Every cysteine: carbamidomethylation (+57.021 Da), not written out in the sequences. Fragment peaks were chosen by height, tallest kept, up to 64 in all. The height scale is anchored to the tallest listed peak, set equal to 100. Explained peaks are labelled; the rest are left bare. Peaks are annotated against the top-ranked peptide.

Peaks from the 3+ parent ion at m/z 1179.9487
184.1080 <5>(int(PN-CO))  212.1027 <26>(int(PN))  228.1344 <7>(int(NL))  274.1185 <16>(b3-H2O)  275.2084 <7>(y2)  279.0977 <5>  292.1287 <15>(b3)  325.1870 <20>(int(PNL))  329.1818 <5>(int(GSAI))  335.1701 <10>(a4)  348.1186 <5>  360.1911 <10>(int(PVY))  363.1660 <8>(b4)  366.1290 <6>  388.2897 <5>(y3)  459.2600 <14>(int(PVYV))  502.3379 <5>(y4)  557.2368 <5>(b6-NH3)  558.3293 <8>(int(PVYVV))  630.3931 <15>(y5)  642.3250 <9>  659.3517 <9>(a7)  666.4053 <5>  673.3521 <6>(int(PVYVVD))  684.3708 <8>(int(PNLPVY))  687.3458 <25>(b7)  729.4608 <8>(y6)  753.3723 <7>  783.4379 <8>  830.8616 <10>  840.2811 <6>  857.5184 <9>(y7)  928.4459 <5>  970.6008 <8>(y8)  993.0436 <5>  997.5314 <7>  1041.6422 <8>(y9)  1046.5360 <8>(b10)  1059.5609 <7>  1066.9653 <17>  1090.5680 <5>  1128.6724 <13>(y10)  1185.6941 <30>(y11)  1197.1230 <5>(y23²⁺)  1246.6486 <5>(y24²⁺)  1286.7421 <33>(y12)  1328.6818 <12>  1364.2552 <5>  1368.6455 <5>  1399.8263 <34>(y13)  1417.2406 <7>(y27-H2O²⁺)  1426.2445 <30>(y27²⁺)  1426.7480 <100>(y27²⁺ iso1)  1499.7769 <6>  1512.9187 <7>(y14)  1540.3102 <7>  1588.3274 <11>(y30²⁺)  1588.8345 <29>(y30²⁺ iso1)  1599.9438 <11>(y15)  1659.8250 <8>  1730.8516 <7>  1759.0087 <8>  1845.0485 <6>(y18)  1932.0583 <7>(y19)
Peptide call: FSGAPNLPVYVVDCSSSGTSILTGSAIQVQNIKK, probability 0.99
Elemental formula: C155H253N41O51S
Calculated monoisotopic mass: 3536.8185 Da
Share of listed intensity explained: 79%
Bonds covered: 21 of 33
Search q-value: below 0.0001
Residues the ladder does not order: F1-G3, P5-L7, P8-Y10, V12-S15, S17-T19

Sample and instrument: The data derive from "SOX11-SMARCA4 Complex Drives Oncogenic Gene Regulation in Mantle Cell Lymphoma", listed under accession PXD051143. Material from Homo sapiens was analysed. Proteins were digested with trypsin. Spectra were recorded on Orbitrap Fusion Lumos using HCD fragmentation.